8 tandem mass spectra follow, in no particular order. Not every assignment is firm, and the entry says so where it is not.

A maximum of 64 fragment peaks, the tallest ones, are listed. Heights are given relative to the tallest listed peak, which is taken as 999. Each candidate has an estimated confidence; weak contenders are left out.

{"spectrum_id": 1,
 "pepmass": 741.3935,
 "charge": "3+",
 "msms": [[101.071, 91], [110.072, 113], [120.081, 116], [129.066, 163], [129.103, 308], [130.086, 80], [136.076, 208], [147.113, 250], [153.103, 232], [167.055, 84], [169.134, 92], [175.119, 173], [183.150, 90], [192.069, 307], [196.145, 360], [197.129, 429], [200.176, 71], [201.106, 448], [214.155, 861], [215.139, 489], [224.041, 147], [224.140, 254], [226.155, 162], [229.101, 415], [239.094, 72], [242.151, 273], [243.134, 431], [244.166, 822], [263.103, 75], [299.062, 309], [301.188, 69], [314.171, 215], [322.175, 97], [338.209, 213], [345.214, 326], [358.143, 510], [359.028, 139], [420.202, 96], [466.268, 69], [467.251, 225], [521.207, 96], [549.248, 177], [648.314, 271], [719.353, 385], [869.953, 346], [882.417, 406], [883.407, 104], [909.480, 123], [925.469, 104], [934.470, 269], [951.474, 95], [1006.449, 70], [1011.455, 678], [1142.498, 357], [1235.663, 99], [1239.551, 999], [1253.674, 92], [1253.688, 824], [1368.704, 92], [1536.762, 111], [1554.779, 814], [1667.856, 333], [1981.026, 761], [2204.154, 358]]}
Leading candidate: QILEAIGEDPNRE[+14.0157]GLLDTPK (confidence 45%); or QILEAIGEDPNR[+14.0157]EGLLDTPK (confidence 25%); or QILEAIGEDPNREGLLD[+14.0157]TPK (confidence 15%); or something unlisted (confidence 15%)
Measured neutral mass: 2221.159 Da
Fragment matches (best match):
101.071 → a1
129.103 → y1-H2O
130.086 → y1-NH3
147.113 → y1
214.155 → a2
215.139 → internal LE-CO
224.140 → b2-H2O
226.155 → y2-H2O
242.151 → b2
243.134 → internal LE
244.166 → y2
314.171 → internal LEA
338.209 → b3-NH3
345.214 → y3
466.268 → b4-H2O
467.251 → b4-NH3
869.953 → y16^2+
925.469 → y17-H2O^2+
934.470 → y17^2+
951.474 → b9-H2O
1235.663 → y11-H2O
1253.688 → y11
1368.704 → y12
1536.762 → b14
1554.779 → y14
1667.856 → y15
1981.026 → y18

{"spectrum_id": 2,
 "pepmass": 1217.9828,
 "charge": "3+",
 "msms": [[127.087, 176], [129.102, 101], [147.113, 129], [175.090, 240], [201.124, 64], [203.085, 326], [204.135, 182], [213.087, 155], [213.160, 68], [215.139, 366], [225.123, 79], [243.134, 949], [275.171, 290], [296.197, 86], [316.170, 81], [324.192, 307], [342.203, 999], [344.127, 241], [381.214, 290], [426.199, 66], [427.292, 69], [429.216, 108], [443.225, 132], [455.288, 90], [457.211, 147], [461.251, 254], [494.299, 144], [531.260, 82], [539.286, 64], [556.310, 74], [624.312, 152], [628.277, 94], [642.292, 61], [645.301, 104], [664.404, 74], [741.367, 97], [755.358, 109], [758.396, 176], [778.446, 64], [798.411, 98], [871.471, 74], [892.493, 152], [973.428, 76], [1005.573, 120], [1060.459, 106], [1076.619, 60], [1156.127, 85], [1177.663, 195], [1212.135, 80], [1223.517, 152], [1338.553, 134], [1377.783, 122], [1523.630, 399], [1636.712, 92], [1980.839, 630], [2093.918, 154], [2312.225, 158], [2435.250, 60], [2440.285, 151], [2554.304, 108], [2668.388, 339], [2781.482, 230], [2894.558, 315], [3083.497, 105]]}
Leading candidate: no reliable match
Measured neutral mass: 3650.927 Da

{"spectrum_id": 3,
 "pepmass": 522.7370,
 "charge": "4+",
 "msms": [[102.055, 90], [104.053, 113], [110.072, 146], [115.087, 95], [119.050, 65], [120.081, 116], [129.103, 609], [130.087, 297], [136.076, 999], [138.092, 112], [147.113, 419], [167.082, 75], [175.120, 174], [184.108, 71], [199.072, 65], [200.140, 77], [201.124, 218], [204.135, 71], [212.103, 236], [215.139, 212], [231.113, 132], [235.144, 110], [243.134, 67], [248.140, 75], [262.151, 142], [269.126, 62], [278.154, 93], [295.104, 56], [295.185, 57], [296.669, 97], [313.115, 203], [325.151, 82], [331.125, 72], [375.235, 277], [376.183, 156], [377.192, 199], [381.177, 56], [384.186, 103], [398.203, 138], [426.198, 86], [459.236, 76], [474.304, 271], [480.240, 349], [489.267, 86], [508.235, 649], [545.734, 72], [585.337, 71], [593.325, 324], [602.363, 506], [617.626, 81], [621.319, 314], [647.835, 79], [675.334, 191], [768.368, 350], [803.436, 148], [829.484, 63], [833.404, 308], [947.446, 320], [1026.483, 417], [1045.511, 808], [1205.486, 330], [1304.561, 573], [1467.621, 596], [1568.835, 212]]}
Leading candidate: RYGMIYVDRDNEGN[-17.0265]GSMK (confidence 20%); or RYGMIYVDRDN[-17.0265]EGNGSMK (confidence 15%); or something unlisted (confidence 65%)
Measured neutral mass: 2086.919 Da
Fragment matches (best match):
102.055 → immonium E
104.053 → immonium M
129.103 → y1-H2O
130.087 → y1-NH3
136.076 → immonium Y
147.113 → y1
278.154 → y2
377.192 → b3
384.186 → b6-NH3^2+
480.240 → a4
508.235 → b4
545.734 → y10^2+
593.325 → a5
621.319 → b5
1205.486 → y11
1304.561 → y12
1467.621 → y13

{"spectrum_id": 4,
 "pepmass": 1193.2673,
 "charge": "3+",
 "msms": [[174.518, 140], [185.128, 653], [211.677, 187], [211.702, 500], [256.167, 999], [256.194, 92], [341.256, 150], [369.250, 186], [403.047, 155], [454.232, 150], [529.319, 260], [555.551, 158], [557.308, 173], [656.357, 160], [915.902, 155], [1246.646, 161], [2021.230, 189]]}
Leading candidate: LAALMGLPVTYVFTHDSIAVGEDGPTHEPVEQLA (confidence 60%); or something unlisted (confidence 40%)
Measured neutral mass: 3576.780 Da
Fragment matches:
185.128 → b2
256.167 → b3
341.256 → a4
369.250 → b4
454.232 → internal PVEQ
529.319 → a6
557.308 → b6
656.357 → y6

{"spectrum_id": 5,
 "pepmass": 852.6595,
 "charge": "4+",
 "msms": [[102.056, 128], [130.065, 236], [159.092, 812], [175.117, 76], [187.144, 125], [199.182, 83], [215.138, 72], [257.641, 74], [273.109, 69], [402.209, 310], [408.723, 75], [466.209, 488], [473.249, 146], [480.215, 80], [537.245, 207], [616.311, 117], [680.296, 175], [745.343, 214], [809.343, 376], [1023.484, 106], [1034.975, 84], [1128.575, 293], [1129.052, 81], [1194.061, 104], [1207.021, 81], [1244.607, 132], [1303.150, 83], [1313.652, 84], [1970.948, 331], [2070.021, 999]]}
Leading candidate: YLGIHIASPVFDGAREEDVWETLEE[+14.0157]AGM[+15.9949]SR (confidence 40%); or something unlisted (confidence 60%)
Measured neutral mass: 3406.609 Da
Fragment matches:
102.056 → immonium E
159.092 → immonium W
175.117 → y1
187.144 → internal TL-CO
215.138 → internal TL
273.109 → internal EE[+14.0157]
402.209 → y4-CH4SO
466.209 → y4
473.249 → y5-CH4SO
537.245 → y5
680.296 → y6
745.343 → y7-CH4SO
809.343 → y7
1023.484 → y9
1128.575 → b20^2+
1970.948 → b18
2070.021 → b19

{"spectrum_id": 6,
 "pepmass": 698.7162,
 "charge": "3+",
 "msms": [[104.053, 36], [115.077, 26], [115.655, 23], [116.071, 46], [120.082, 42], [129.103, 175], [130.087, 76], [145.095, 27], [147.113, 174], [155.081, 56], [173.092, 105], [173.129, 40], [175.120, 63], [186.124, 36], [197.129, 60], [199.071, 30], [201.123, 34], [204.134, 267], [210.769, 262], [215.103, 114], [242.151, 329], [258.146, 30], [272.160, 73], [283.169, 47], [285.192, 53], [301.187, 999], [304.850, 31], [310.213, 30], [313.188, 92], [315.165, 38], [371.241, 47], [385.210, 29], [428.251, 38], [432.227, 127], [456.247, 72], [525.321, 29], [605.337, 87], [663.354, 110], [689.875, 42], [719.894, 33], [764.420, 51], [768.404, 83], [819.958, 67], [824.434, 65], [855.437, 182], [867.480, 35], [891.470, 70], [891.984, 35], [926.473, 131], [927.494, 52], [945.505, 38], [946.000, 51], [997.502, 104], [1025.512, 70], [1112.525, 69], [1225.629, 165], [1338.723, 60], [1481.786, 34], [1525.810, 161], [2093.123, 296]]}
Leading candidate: AGLAE[+14.0157]ISLPARQPGSSIMPGK (confidence 90%)
Measured neutral mass: 2093.127 Da
Fragment matches:
104.053 → immonium M
129.103 → y1-H2O
130.087 → y1-NH3
147.113 → y1
155.081 → internal PG
173.129 → internal IS-CO
186.124 → y2-H2O
201.123 → internal IS
204.134 → y2
215.103 → internal AE[+14.0157]
242.151 → b3
285.192 → a4
301.187 → y3
313.188 → b4
385.210 → internal GLAE[+14.0157]
428.251 → a5
432.227 → y4
456.247 → b5
663.354 → y13^2+
719.894 → y14^2+
819.958 → y16^2+
855.437 → y9-H2O
891.470 → y17^2+
946.000 → b19^2+
1525.810 → y15

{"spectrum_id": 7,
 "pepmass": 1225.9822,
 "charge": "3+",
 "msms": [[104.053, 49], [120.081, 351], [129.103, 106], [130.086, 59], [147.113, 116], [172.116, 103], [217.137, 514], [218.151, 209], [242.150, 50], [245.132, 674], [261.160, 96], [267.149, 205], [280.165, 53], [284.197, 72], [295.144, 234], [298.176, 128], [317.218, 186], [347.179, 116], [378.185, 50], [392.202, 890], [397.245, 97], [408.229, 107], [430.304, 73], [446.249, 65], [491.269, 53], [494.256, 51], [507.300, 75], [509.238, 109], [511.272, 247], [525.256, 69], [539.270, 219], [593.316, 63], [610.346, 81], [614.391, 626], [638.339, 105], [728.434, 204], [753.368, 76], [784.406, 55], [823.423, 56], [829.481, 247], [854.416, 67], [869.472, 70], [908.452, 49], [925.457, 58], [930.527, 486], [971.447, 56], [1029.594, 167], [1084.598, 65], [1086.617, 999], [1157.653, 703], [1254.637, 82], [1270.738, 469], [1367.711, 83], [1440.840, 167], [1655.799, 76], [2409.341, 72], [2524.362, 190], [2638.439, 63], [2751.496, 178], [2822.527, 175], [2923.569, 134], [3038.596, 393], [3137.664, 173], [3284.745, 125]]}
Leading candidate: MLFFVDTANIDEIRE[+14.0157]ANELGILAGVTTNPSLVAK (confidence 25%); or MLFFVDTANIDEIREANE[+14.0157]LGILAGVTTNPSLVAK (confidence 25%); or MLFFVDTANIDE[+14.0157]IREANELGILAGVTTNPSLVAK (confidence 25%); or MLFFVDTANIDEIR[+14.0157]EANELGILAGVTTNPSLVAK (confidence 15%); or something unlisted (confidence 10%)
Measured neutral mass: 3674.925 Da
Fragment matches (best match):
104.053 → immonium M
120.081 → immonium F
129.103 → y1-H2O
130.086 → y1-NH3
147.113 → y1
217.137 → a2
218.151 → y2
242.150 → internal LAG
245.132 → b2
261.160 → internal LF
267.149 → internal FF-CO
280.165 → internal PSL-H2O
284.197 → internal LGI
295.144 → internal FF
298.176 → internal PSL
317.218 → y3
392.202 → b3
397.245 → internal PSLV
408.229 → internal LFF
430.304 → y4
507.300 → internal LFFV
509.238 → internal FFVD
511.272 → a4
539.270 → b4
610.346 → a5
614.391 → y6
638.339 → b5
728.434 → y7
753.368 → b6
829.481 → y8
854.416 → b7
925.457 → b8
930.527 → y9
1029.594 → y10
1086.617 → y11
1157.653 → y12
1270.738 → y13
1440.840 → y15
2409.341 → y23
2524.362 → y24
2751.496 → y26
2822.527 → y27
2923.569 → y28
3038.596 → y29
3137.664 → y30
3284.745 → y31

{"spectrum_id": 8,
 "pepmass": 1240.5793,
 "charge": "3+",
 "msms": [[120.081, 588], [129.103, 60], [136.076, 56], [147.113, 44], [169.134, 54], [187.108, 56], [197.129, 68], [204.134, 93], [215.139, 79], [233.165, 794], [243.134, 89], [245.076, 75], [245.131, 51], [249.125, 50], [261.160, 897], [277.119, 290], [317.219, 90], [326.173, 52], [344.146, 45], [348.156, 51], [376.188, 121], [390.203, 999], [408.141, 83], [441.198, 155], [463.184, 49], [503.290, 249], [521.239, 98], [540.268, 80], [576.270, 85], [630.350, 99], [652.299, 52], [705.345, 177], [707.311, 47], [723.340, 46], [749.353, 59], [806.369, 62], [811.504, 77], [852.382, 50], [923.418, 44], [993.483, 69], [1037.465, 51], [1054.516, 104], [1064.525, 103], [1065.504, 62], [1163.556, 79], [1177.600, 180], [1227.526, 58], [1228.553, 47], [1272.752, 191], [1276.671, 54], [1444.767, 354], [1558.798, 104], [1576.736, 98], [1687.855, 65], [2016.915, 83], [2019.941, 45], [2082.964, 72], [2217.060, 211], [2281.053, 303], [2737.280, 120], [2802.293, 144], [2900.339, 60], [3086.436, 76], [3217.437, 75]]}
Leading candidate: IFELMDAVDEYIPTPERDTEKPFMM[+15.9949]PVEDVF (confidence 85%); or IFELMDAVDEYIPTPERDTEKPFM[+15.9949]MPVEDVF (confidence 5%)
Measured neutral mass: 3718.716 Da
Fragment matches (best match):
120.081 → immonium F
136.076 → immonium Y
169.134 → internal PV-CO
197.129 → internal PV
215.139 → internal EL-CO
233.165 → a2
243.134 → internal EL
245.076 → internal DE
245.131 → internal LM
249.125 → internal FE-CO
261.160 → b2
277.119 → internal FE
326.173 → internal PVE
344.146 → internal VDE
390.203 → b3
408.141 → internal DEY
441.198 → internal PVED
503.290 → b4
540.268 → internal PVEDV
705.345 → y6
749.353 → b6
852.382 → y7
2082.964 → y17
2217.060 → y19-CH4SO
2281.053 → y19
2737.280 → b23
2900.339 → y24
3086.436 → y26
3217.437 → y27

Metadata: This sample is of Bacillus subtilis subsp. subtilis str. 168 origin. The sample was digested using trypsin. Data acquired on Q Exactive.